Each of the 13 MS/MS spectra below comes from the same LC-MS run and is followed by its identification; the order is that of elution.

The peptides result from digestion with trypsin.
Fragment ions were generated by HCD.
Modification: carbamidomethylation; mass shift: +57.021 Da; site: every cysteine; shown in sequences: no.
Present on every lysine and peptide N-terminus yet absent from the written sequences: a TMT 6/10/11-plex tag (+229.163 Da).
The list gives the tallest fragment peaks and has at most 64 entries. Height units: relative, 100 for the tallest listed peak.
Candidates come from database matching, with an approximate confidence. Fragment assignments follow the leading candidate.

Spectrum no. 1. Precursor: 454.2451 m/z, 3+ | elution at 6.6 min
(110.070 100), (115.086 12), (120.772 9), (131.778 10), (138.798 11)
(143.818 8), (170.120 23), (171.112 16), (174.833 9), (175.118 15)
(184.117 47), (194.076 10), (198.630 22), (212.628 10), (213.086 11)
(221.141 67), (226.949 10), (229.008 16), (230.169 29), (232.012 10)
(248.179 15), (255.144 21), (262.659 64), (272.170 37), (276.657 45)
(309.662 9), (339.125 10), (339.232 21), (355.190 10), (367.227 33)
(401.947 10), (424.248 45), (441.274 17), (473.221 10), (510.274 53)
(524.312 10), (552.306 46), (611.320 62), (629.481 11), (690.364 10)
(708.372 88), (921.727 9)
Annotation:
imm. H 110.07
y1 175.12
b1^2 184.12
b2^2 212.63
tag ion 230.17
y2-NH3 255.14
y2 272.17
b3^2 276.66
a1 339.23
b1 367.23
b2 424.25
y4 510.27
a3 524.31
b3 552.31
y5 611.32
y6-H2O 690.36
y6 708.37
Candidate: HGQTPTTHPR
Chance of being right: 99%
Calculated monoisotopic mass: 1359.7210 Da

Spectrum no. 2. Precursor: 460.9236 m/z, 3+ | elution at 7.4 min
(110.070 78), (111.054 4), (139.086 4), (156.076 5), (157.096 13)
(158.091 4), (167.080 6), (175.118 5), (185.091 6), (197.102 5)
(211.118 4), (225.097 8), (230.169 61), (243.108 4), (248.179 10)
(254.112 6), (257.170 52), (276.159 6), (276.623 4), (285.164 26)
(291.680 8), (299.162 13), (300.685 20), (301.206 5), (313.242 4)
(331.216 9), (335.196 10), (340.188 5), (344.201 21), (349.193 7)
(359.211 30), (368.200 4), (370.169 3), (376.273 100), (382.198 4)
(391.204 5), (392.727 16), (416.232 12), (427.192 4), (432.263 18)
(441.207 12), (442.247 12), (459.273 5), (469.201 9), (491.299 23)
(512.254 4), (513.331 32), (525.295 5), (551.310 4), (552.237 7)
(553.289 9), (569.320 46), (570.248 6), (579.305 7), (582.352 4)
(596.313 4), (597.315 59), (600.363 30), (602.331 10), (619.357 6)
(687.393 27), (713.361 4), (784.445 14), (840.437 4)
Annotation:
imm. H 110.07
internal-PS-CO 157.10
internal-PS-H2O 167.08
internal-PS 185.09
internal-SH-CO 197.10
internal-SH 225.10
tag ion 230.17
y2^2 257.17
y3-H2O^2 291.68
b3^2 299.16
y3^2 300.69
a1 331.22
y4-H2O^2 335.20
y4^2 344.20
b1 359.21
y1 376.27
b5-H2O^2 382.20
b5^2 391.20
y5^2 392.73
a2 432.26
b2-H2O 442.25
y2 513.33
a3 569.32
b3-H2O 579.31
y3-H2O 582.35
b3 597.32
y3 600.36
y4 687.39
y5 784.45
Candidate: ETHPSSHK
Chance of being right: 99%
Calculated monoisotopic mass: 1379.7563 Da

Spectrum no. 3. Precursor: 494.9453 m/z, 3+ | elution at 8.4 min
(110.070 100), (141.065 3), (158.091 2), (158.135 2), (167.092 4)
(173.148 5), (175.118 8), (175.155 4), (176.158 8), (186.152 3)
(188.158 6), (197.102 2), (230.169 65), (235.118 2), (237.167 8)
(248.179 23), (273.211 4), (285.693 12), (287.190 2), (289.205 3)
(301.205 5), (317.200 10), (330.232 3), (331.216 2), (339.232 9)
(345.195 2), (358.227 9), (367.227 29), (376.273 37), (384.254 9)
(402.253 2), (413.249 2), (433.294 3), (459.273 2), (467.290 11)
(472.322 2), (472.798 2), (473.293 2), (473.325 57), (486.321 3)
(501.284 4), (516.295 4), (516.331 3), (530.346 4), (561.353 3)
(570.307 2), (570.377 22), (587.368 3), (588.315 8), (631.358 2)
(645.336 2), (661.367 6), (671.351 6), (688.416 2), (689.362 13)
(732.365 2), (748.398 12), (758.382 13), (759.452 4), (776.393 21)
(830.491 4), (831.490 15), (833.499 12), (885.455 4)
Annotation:
imm. H 110.07
tag ion 230.17
internal-HP 235.12
y2^2 237.17
y3^2 285.69
a1 289.21
b1 317.20
y1 376.27
a3 473.29
y2 473.33
b3 501.28
b4-H2O 570.31
y3 570.38
b4 588.32
a5 661.37
b5-H2O 671.35
b5 689.36
a6 748.40
b6-H2O 758.38
b6 776.39
Candidate: SPSSTSHPPK
Chance of being right: 99%
Calculated monoisotopic mass: 1481.8244 Da

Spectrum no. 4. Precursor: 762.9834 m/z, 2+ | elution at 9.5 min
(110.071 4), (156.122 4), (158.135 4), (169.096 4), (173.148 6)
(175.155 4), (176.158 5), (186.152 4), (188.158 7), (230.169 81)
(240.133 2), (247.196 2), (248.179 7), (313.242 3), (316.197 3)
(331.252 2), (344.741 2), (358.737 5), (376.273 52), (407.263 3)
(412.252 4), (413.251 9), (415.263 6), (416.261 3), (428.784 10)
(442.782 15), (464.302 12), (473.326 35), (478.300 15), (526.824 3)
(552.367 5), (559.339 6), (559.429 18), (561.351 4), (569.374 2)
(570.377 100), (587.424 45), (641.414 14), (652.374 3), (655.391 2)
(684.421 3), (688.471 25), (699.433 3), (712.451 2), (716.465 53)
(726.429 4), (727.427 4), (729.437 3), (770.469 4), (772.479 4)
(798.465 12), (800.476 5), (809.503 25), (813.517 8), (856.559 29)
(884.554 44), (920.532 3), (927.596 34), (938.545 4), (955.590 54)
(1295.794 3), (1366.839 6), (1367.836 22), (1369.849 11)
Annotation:
internal-PA 169.10
tag ion 230.17
internal-PAA 240.13
y1 376.27
b4^2 442.78
y2 473.33
b5^2 478.30
b6^2 526.82
y3-H2O 552.37
a1 559.43
y3 570.38
b1 587.42
y4 641.41
a2 688.47
b2-NH3 699.43
y5 712.45
b2 716.47
y6 809.50
b3 813.52
a4 856.56
b4 884.55
y7-H2O 920.53
a5 927.60
y7 938.55
b5 955.59
Candidate: KEPAAPPK
Chance of being right: 99%
Calculated monoisotopic mass: 1523.9644 Da

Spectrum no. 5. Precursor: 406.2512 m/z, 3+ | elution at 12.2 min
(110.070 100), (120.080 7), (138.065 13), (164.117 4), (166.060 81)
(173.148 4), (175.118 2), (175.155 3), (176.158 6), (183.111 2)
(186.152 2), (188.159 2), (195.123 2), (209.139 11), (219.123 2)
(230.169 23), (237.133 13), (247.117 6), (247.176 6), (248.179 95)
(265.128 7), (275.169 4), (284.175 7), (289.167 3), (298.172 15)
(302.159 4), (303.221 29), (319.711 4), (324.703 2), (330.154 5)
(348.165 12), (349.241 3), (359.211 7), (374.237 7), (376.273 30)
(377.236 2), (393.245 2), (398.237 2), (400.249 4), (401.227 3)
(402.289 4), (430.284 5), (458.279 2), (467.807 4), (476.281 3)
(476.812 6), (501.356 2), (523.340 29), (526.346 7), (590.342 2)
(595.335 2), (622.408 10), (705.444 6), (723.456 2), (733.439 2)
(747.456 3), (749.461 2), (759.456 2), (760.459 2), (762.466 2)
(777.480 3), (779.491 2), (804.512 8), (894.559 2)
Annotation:
imm. F 120.08
tag ion 230.17
y1 376.27
p-H2O^3 400.25
y2 523.34
b4 595.34
y3 622.41
Candidate: GPNPVFK
Chance of being right: 85%
Could also be: none of these (prob. 15%)
Calculated monoisotopic mass: 1215.7381 Da

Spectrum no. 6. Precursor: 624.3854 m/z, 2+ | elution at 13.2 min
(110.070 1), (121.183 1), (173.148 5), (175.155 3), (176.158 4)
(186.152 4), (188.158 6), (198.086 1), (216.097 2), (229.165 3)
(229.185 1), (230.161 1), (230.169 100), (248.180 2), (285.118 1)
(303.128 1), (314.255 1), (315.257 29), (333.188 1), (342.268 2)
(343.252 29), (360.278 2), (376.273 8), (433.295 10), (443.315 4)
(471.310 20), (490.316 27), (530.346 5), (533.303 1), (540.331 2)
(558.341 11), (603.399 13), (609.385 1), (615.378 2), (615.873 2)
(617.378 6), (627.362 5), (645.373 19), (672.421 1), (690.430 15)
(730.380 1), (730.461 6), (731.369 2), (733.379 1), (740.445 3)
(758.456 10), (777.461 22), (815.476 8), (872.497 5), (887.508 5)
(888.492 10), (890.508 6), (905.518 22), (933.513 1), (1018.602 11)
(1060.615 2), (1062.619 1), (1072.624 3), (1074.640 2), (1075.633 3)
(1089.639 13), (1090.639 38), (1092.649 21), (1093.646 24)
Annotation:
internal-QS-H2O 198.09
internal-QS 216.10
tag ion 230.17
internal-QSS-H2O 285.12
internal-QSS 303.13
a1 315.26
b1 343.25
y1 376.27
y2 433.30
a2 443.32
b2 471.31
y3 490.32
a3 530.35
b3-H2O 540.33
b3 558.34
y4 603.40
p-H2O^2 615.38
p-NH3^2 615.87
a4 617.38
b4-H2O 627.36
b4 645.37
y5-H2O 672.42
y5 690.43
a5 730.46
b5-H2O 740.45
b5 758.46
y6 777.46
b6 815.48
b7 872.50
y7-H2O 887.51
y7-NH3 888.49
y7 905.52
Candidate: IQSSLGGK
Chance of being right: 99%
Calculated monoisotopic mass: 1246.7651 Da

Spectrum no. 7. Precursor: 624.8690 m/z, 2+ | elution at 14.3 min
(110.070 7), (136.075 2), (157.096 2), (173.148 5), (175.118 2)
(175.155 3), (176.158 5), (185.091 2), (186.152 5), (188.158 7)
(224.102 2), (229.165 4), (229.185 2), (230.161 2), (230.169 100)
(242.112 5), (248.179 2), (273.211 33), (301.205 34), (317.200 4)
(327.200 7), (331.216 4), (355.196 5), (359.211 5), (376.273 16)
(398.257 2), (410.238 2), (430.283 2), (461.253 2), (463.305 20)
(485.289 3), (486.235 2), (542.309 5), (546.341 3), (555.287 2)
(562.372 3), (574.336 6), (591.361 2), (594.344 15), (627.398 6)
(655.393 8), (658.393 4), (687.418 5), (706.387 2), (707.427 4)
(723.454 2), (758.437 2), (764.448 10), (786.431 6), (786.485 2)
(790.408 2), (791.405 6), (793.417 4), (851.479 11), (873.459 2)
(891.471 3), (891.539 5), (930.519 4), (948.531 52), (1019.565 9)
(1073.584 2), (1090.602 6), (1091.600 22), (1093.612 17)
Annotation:
internal-PS-CO 157.10
internal-PS 185.09
internal-PSG-H2O 224.10
tag ion 230.17
internal-PSG 242.11
a1 273.21
b1 301.21
internal-PSGL 355.20
y1 376.27
b2 398.26
y2 463.31
b3 485.29
internal-PSGLM 486.24
b4 542.31
y3 594.34
a5 627.40
b5 655.39
y4 707.43
a6 758.44
y5 764.45
b6 786.43
y6 851.48
b7 873.46
y7-H2O 930.52
y7 948.53
Candidate: APSGLMSK
Chance of being right: 99%
Calculated monoisotopic mass: 1247.7313 Da

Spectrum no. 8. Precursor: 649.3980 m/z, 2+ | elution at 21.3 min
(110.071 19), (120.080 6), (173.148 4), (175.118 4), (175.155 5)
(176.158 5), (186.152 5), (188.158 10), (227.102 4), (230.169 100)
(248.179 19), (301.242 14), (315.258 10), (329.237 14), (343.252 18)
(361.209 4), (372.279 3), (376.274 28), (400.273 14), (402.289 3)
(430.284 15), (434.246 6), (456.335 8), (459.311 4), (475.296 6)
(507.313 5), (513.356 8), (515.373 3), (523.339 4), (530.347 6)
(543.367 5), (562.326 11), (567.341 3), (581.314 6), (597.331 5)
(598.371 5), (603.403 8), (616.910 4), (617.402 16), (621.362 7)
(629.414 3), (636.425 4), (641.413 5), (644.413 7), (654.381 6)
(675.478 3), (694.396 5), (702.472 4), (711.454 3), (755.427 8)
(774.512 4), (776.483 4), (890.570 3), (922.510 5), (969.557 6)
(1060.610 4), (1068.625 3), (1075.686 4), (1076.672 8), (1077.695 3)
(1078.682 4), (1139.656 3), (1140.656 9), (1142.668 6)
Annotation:
imm. F 120.08
tag ion 230.17
a1 301.24
b1 329.24
y1 376.27
a2 402.29
b2 430.28
y2 507.31
a3 515.37
b3 543.37
b4 644.41
y3 654.38
y4 755.43
y6 969.56
Candidate: VTITFMK
Chance of being right: 99%
Calculated monoisotopic mass: 1296.7881 Da

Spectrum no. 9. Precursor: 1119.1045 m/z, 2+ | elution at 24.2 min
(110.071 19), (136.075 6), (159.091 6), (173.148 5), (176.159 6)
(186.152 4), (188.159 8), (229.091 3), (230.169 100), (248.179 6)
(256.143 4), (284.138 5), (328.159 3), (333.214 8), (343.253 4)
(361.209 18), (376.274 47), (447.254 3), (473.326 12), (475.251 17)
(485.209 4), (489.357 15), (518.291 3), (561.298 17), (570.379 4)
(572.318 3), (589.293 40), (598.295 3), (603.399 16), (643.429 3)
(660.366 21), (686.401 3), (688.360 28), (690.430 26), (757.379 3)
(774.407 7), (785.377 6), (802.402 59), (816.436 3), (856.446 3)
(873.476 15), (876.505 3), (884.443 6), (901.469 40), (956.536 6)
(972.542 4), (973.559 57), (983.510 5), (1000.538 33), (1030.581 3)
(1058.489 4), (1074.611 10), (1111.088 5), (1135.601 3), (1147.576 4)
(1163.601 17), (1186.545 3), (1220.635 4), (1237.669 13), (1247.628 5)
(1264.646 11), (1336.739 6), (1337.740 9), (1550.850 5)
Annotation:
imm. Y 136.08
imm. W 159.09
internal-NN 229.09
tag ion 230.17
internal-PW-CO 256.14
internal-PW 284.14
internal-NNV 328.16
a1 333.21
b1 361.21
y1 376.27
a2 447.25
b2 475.25
internal-PWSN 485.21
y2 489.36
a3 561.30
b3 589.29
internal-PWSNL 598.30
y3 603.40
a4 660.37
b4 688.36
y4 690.43
a5 774.41
b5-NH3 785.38
b5 802.40
y13-NH3^2 873.48
y5 876.51
b6-NH3 884.44
b6 901.47
y6-NH3 956.54
a7 972.54
y6 973.56
b7-NH3 983.51
b7 1000.54
y7 1074.61
a8 1135.60
b8 1163.60
y8-NH3 1220.64
y8 1237.67
b9-NH3 1247.63
b9 1264.65
y9 1336.74
y9 13C 1337.74
Candidate: MNNVNVVYTPWSNLK
Chance of being right: 99%
Calculated monoisotopic mass: 2236.2080 Da

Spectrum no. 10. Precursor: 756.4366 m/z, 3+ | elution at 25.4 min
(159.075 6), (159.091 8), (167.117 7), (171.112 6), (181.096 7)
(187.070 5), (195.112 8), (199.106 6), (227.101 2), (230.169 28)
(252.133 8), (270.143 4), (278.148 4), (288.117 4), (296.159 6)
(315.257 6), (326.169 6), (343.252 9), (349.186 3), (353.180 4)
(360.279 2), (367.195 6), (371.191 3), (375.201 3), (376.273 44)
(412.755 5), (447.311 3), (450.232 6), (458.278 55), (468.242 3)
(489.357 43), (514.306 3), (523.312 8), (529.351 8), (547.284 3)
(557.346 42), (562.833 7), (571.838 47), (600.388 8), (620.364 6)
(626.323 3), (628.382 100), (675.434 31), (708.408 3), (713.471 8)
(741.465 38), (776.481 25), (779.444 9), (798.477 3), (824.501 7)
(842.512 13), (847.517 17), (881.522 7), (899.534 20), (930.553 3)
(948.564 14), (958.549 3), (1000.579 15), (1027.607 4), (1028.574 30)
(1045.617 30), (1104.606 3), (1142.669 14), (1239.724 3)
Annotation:
internal-TG 159.08
imm. W 159.09
internal-PP-CO 167.12
internal-VA 171.11
internal-PT-H2O 181.10
internal-GE 187.07
internal-PP 195.11
internal-PT 199.11
internal-EP 227.10
tag ion 230.17
internal-PTA-H2O 252.13
internal-PTA 270.14
internal-PPT-H2O 278.15
internal-TGE 288.12
internal-PPT 296.16
a1 315.26
b1 343.25
internal-PPTA 367.20
internal-PTAT 371.19
y1 376.27
b2 458.28
internal-PPTAT 468.24
y2 489.36
y7-H2O^2 514.31
y7^2 523.31
a3 529.35
b3 557.35
y8-H2O^2 562.83
y8^2 571.84
a4 600.39
y9^2 620.36
b4 628.38
y3 675.43
a5 713.47
b5 741.47
y4 776.48
b6-H2O 824.50
b6 842.51
y5 847.52
b7-H2O 881.52
b7 899.53
y6-H2O 930.55
y6 948.56
a8 1000.58
y7-H2O 1027.61
b8 1028.57
y7 1045.62
y8 1142.67
y9 1239.72
Candidate: LDVAITGEPPPTATWLK
Chance of being right: 99%
Calculated monoisotopic mass: 2266.2979 Da

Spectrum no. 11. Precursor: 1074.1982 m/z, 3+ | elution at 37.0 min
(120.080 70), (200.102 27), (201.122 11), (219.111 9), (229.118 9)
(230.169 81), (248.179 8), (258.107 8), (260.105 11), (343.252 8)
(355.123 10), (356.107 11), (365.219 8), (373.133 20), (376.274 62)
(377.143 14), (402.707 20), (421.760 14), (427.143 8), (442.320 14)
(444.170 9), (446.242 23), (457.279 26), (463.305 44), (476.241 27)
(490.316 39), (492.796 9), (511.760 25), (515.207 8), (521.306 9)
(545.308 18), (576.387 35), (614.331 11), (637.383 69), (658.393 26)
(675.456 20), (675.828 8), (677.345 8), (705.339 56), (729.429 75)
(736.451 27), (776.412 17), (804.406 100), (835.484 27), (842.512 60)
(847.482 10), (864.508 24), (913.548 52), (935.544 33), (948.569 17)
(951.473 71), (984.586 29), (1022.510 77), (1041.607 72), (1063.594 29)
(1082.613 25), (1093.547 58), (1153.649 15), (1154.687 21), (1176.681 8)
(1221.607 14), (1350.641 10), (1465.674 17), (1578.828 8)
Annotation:
imm. F 120.08
internal-AQ 200.10
internal-DL-CO 201.12
internal-FA 219.11
internal-DL 229.12
tag ion 230.17
internal-QE 258.11
internal-VC 260.11
internal-QED-H2O 355.12
internal-QED 373.13
y1 376.27
internal-AQED 444.17
b2 446.24
y2 490.32
b3 545.31
y3 637.38
a4 677.35
b4 705.34
y4 736.45
a5 776.41
b5 804.41
y5-NH3 847.48
y5 864.51
y6 935.54
b6 951.47
b7 1022.51
y7 1082.61
b8 1093.55
y8 1153.65
b9 1221.61
b10 1350.64
b11 1465.67
Candidate: TDVCVFAAQEDLETMQAFAQVFNK
Chance of being right: 99%
Calculated monoisotopic mass: 3219.5986 Da

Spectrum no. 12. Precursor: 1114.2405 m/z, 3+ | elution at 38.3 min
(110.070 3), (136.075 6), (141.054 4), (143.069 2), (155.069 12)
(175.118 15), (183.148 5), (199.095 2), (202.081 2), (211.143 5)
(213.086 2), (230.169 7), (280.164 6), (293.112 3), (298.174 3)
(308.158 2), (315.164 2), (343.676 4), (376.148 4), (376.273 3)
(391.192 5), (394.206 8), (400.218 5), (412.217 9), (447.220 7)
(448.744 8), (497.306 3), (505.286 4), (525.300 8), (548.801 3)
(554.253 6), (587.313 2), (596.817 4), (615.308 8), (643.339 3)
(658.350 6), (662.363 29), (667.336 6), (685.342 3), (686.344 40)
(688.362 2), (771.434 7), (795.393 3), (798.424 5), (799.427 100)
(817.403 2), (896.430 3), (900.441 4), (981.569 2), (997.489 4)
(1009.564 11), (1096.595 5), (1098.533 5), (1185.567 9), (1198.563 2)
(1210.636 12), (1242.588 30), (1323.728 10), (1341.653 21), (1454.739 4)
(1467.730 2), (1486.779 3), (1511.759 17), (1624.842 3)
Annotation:
imm. Y 136.08
y1 175.12
internal-LP-CO 183.15
internal-SN 202.08
internal-LP 211.14
tag ion 230.17
internal-PLS-H2O 280.16
internal-YE 293.11
internal-PLS 298.17
internal-LSN 315.16
y3 391.19
internal-PLSN 412.22
b2 447.22
internal-PLSNL 525.30
y4 554.25
a4 587.31
b4 615.31
a5 658.35
y5 667.34
b5 686.34
internal-PLSNLY 688.36
a6 771.43
y6 795.39
b6 799.43
a8 981.57
y8 997.49
b8 1009.56
b9 1096.60
y9 1098.53
y10 1185.57
b10 1210.64
y11 1242.59
b11 1323.73
y12 1341.65
y13 1454.74
b12 1486.78
y14 1511.76
y15 1624.84
Candidate: GCPAALPLSNLYETLGIVGSTTTQLYTDR
Chance of being right: 99%
Calculated monoisotopic mass: 3339.7223 Da

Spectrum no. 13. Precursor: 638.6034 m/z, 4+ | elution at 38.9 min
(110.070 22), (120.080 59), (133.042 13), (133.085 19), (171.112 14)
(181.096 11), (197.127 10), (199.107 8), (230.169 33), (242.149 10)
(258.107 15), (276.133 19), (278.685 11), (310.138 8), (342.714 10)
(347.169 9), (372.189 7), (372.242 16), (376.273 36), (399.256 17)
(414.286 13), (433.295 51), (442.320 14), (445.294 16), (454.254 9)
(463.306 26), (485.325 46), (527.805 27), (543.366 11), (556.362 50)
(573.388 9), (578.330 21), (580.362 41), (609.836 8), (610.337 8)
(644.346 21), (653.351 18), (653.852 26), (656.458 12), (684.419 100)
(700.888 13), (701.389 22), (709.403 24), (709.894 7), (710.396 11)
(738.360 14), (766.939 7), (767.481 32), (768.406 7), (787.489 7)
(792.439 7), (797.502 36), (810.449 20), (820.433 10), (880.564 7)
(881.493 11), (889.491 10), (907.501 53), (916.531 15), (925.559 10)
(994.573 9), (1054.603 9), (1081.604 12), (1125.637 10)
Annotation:
imm. F 120.08
internal-PT-CO 171.11
internal-PT-H2O 181.10
internal-PT 199.11
tag ion 230.17
internal-QL 242.15
internal-QE 258.11
internal-FQ 276.13
internal-AFQ 347.17
b2 372.24
y1 376.27
y2 433.30
y6^2 454.25
b3 485.33
b4 556.36
y3 580.36
b5 684.42
y4 709.40
y5-H2O 792.44
b6 797.50
y5 810.45
y6-H2O 889.49
y6 907.50
b7 925.56
b8 1054.60
b9 1125.64
Candidate: AALAQLQEAFQMIPTEFGK
Chance of being right: 99%
Calculated monoisotopic mass: 2550.3922 Da